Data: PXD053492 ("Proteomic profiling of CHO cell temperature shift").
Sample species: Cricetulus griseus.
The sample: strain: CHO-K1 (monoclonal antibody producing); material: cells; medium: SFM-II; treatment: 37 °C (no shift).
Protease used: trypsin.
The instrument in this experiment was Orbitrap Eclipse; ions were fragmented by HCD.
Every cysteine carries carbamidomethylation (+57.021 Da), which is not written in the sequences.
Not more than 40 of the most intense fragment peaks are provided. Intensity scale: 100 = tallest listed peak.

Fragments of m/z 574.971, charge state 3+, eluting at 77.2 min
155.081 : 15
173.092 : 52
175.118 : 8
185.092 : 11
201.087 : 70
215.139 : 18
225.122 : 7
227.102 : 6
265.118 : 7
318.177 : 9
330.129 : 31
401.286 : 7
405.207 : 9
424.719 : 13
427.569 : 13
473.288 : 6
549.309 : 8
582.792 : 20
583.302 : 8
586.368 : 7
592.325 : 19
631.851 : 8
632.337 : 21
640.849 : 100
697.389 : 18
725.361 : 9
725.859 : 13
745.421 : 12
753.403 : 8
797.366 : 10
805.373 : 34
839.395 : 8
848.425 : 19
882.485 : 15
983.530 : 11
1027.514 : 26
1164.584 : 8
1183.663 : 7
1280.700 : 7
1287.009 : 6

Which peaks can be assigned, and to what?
{"318.18": "y3 +GNK", "405.21": "y4 +S", "632.34": "y6 +NL", "745.42": "y7 +L", "882.49": "y8 +H", "983.53": "y9 +T", "1183.66": "y11 +SL", "592.33": "y11++", "1280.70": "y12 +P", "640.85": "y12++", "697.39": "y13++ +L", "201.09": "b2 +AE", "330.13": "b3 +E", "631.85": "y12-H2O++", "753.40": "y14-NH3++", "173.09": "a2", "185.09": "internal-PS", "215.14": "internal-LT"}

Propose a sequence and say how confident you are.
AEELPSLTHLNLSGNK (0.99)

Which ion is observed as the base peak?
m/z 640.849 represents y12++, namely the last 12 residues (PSLTHLNLSGNK), charge 2+.